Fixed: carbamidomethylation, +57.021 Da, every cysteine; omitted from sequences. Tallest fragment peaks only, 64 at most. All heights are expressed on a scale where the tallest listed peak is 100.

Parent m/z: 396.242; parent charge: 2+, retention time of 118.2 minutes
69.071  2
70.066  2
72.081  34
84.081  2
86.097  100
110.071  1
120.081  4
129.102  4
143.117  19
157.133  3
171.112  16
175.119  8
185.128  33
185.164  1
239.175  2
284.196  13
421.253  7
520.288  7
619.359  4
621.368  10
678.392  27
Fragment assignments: immonium V (72.081), immonium L/I (86.097), immonium F (120.081), a(2) (143.117), b(2) (171.112), y(1) (175.119), y(3) (421.253), y(5) (621.368), y(6) (678.392)
Suggested sequence: IGSLVFR
Confidence: 70%
Runners-up: LGSLVFR [25%]

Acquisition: Sampled organism(s): Pseudomonas putida KT2440. Sample details: strain: PaW85 (KT2440 isogenic); material: whole cells; genotype: truA deletion; medium: M9 glucose + casamino acids; time: mid-log phase. Digestion of the proteins employed trypsin. Acquisition was done on LTQ Orbitrap XL.